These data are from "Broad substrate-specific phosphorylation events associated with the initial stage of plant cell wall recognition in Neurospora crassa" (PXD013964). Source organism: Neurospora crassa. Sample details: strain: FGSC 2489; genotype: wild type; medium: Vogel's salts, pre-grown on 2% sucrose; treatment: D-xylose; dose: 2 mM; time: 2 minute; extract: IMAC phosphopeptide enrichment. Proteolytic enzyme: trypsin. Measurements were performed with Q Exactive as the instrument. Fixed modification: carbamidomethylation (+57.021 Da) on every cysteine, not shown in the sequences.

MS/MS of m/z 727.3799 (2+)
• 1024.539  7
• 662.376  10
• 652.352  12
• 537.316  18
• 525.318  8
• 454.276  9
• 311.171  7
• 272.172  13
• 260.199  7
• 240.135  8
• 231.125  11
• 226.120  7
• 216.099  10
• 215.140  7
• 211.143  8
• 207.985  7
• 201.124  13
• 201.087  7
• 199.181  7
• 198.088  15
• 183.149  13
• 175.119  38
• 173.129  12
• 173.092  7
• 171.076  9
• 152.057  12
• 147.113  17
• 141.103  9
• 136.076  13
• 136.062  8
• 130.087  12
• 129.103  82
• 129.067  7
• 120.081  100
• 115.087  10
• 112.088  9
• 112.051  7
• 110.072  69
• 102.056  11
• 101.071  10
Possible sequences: {"QSLTSFQHAGHLK": "firm"}
From protein: NADP-specific glutamate dehydrogenase (gdh, P00369); Residues: 279-291; Protein's organism: Neurospora crassa
Peak labels: y1 147.113; y2 260.199; y4 454.276; y5 525.318; y6 662.376; y9 1024.539; b2 216.099; y1-H2O 129.103; y1-NH3 130.087; b2-H2O 198.088; b3-H2O 311.171; a1 101.071; int(AG) 129.067; int(SL-CO) 173.129; int(SL) 201.124; int(LT) 215.140; imm(H) 110.072; imm(F) 120.081